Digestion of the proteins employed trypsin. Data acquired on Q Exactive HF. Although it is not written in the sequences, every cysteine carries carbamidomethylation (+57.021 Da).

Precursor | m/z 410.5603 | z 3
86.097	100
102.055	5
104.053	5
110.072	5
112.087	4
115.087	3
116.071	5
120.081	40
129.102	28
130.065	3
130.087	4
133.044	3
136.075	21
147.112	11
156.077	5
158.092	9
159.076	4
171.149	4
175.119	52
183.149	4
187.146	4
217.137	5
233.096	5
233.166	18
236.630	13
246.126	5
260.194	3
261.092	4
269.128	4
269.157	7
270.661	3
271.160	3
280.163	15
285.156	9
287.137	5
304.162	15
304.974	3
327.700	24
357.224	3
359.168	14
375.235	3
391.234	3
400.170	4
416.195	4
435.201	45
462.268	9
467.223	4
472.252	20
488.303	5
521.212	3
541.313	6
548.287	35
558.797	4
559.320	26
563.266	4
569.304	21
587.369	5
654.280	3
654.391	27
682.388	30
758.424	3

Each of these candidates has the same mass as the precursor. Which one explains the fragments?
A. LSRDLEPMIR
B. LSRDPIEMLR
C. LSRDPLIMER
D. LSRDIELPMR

Candidate C, LSRDPLIMER.

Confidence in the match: 99%
Peak assignments:
86.097	Imm-L/I
102.055	Imm-E
104.053	Imm-M
112.087	Imm-R-NH3
158.092	y1-NH3
175.119	y1
233.096	int(ME-CO)
236.630	b4²⁺
261.092	int(ME)
285.156	b5²⁺
287.137	y2-NH3
304.162	y2
357.224	b3
359.168	int(SRD)
435.201	y3
472.252	b4
541.313	a5
548.287	y4
558.797	y9²⁺
569.304	b5
654.391	a6
682.388	b6
758.424	y6